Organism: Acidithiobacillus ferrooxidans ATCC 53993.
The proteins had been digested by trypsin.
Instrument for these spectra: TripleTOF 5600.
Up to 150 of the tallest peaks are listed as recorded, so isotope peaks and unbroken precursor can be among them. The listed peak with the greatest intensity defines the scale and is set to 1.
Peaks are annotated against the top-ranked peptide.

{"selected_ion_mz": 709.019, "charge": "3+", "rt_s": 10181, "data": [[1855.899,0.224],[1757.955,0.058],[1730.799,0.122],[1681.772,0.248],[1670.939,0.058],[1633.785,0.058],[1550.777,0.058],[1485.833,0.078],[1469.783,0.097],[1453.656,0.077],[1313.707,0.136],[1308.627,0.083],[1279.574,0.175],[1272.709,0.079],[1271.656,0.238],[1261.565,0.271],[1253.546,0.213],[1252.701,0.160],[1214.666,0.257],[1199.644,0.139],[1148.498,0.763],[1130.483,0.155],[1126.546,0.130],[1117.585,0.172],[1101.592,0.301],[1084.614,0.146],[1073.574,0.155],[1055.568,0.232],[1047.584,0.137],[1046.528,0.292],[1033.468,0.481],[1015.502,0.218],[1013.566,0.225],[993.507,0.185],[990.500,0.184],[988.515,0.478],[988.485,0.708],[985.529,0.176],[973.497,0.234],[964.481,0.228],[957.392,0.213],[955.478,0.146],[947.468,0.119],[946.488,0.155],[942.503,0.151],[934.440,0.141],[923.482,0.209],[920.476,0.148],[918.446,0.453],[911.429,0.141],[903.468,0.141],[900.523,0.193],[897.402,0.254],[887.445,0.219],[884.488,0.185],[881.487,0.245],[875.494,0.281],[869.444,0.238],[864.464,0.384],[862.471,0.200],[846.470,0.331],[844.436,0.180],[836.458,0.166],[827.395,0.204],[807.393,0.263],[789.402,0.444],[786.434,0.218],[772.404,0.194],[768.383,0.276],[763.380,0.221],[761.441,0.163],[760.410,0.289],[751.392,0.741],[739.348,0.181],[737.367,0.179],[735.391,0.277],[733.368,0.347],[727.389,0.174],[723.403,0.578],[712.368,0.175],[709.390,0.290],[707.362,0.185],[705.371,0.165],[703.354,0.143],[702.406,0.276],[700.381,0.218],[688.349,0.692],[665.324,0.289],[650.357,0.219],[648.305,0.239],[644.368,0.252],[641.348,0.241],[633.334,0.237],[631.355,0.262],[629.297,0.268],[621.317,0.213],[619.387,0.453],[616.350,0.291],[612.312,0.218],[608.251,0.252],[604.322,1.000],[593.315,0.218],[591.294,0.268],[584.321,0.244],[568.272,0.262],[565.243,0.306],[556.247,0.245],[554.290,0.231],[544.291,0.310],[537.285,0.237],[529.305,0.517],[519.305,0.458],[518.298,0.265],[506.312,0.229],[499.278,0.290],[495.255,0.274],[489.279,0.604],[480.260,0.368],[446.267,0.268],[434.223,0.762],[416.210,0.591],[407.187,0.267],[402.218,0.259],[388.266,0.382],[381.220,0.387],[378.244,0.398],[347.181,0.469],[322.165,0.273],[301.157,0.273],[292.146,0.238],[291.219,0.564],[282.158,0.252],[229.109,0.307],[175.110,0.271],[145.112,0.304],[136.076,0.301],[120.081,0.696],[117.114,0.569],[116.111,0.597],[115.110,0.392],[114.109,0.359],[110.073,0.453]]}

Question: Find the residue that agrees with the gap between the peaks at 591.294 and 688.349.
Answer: That is a gap of 97.055, so it matches proline (P) (residue mass 97.053).

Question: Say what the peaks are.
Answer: 114.109 -> reporter ion, 115.110 -> reporter ion, 116.111 -> reporter ion, 117.114 -> reporter ion, 120.081 -> immonium F, 347.181 -> b(2), 416.210 -> b(3)-H2O, 434.223 -> b(3), 591.294 -> y(4), 604.322 -> b(5), 688.349 -> y(5), 703.354 -> precursor-NH3+++, 733.368 -> b(6)-H2O, 751.392 -> b(6), 789.402 -> y(6), 846.470 -> b(7)-H2O, 864.464 -> b(7), 918.446 -> y(7), 1033.468 -> y(8), 1130.483 -> y(9)-H2O, 1148.498 -> y(9), 1261.565 -> y(10)

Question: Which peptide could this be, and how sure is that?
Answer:
1. (itraq4)-AMSIGFLIDDETPMVWR	confident, 99%

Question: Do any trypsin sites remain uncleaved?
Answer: No, none.

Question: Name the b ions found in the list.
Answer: b2, b3, b5, b6 and b7.